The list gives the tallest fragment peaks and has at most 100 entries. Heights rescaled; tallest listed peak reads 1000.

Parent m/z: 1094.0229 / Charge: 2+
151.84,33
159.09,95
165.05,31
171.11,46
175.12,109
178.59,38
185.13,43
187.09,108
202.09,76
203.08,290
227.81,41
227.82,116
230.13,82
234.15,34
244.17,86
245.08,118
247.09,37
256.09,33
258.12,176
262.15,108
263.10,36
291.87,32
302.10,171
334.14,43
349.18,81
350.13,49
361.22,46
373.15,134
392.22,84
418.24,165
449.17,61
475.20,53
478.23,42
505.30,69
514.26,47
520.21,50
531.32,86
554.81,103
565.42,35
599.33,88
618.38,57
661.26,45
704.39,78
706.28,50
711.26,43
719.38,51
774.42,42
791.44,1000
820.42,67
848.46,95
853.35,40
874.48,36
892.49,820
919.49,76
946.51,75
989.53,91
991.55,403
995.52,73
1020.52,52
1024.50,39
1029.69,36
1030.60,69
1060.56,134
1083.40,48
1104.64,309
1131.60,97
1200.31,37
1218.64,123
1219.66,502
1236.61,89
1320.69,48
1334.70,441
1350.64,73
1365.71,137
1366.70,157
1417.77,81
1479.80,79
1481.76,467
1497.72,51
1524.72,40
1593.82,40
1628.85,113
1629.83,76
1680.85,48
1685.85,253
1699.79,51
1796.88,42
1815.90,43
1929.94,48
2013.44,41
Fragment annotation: W immonium 159.09; int(LG) 171.11; y1 175.12; a2 230.13; int(DE) 245.08; b2 258.12; y2 262.15; int(FD) 263.10; int(DEG) 302.10; int(EGF) 334.14; y3 361.22; b3 373.15; y4 418.24; int(DEGF) 449.17; y5 531.32; b6 706.28; y7-NH3 774.42; y7 791.44; b7 853.35; y8-H2O 874.48; y8 892.49; y9 991.55; b9 1083.40; y10 1104.64; y11 1219.66; y12 1334.70; y13 1481.76; y14 1628.85; y15 1685.85; y16-H2O 1796.88; y17 1929.94
Assignment: AWDEGFFDDLVTPYLGVSR
Reliability: 99%
Alternatives: none close
Modifications: none
Precursor mass error: -0.4 ppm
Backbone bonds with an ion: 16 of 18
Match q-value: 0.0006
Neutral mass: 2186.031 Da

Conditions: Proteins were subjected to digestion with trypsin. Data were collected on Orbitrap Exploris 240.